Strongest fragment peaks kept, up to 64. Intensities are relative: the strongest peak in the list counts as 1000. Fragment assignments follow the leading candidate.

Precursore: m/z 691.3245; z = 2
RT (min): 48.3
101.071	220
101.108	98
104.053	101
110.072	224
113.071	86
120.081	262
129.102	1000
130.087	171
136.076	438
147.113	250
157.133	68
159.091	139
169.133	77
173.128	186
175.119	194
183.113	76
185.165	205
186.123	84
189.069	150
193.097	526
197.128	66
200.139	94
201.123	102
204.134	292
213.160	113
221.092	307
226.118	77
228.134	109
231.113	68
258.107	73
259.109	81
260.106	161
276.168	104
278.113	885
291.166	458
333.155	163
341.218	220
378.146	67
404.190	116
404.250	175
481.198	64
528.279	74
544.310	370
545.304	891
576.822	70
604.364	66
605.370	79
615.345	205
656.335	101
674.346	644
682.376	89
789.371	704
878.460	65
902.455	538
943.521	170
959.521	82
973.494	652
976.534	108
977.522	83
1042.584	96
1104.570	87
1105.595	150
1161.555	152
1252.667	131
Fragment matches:
* 104.053 = imm(M)
* 136.076 = imm(Y)
* 175.119 = y1
* 189.069 = int GM
* 193.097 = a2
* 221.092 = b2
* 260.106 = b3-H2O
* 276.168 = y2
* 278.113 = b3
* 528.279 = y5-NH3
* 545.304 = y5
* 656.335 = y6-H2O
* 674.346 = y6
* 789.371 = y7
* 902.455 = y8
* 973.494 = y9
* 1161.555 = y11
First choice: GYGMALDEPATTR (0.99)
Formula: C58H92N16O21S; Calculated monoisotopic mass: 1380.6344 Da; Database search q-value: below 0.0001; From protein: ADP-ribosylarginine hydrolase CG2909 (CG2909, Q9W2W5); Taxon: Drosophila melanogaster

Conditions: Sample from Drosophila melanogaster. Proteins were subjected to digestion with trypsin. MS instrument: Q Exactive | fragmentation: HCD.